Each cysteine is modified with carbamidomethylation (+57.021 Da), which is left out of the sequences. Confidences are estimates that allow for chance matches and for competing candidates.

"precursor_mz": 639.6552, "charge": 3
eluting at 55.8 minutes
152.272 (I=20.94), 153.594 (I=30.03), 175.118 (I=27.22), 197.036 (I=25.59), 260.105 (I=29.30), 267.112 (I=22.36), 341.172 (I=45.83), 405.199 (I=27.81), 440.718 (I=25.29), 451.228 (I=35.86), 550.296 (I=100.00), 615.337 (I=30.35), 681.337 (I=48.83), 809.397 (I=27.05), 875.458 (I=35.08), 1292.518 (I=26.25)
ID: HEAIVMQAVSATGQLM[+15.9949]SK
Match confidence: 0.90
Calculated monoisotopic mass: 1915.9496 Da
Explained intensity: 65%
Backbone bonds with an ion: 6 of 17
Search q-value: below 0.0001
Species: Nitrospira moscoviensis
Fragment assignments:
550.296	b5
681.337	b6
341.172	b6^2+
451.228	b4
260.105	internal MQ
405.199	b7^2+
809.397	b7
440.718	b8^2+
267.112	b2

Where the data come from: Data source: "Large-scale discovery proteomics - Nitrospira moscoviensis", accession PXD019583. Sampled organism(s): Nitrospira moscoviensis. The sample: run type: fraction series; strain: M-1; genome: NZ_CP011801.1; material: cells; medium: NOB mineral salts medium with nitrite; setting: membrane bioreactor, steady state; extract: soluble protein fraction, high pH reversed-phase fractionated; fraction: high pH fraction 8. The protease used was trypsin. The spectra were recorded on Q Exactive.